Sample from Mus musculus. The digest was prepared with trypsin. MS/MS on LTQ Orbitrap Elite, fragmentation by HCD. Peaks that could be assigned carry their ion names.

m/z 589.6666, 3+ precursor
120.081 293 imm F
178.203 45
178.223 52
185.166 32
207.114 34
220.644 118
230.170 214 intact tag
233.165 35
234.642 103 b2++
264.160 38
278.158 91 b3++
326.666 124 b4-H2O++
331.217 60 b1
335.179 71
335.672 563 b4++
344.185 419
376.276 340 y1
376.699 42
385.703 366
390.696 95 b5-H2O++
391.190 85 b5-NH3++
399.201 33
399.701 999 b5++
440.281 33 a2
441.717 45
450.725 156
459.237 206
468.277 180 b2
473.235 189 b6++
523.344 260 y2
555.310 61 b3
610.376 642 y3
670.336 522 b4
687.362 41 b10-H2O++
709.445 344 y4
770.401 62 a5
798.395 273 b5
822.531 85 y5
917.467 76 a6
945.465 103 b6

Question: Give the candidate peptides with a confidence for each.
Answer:
#1 [+229.1629]-THSDQFLVSFK[+229.1629] (very high, 99%)

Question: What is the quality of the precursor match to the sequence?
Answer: Expected m/z 589.6662; deviation +0.6 ppm.

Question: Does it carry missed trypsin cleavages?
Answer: Zero missed sites.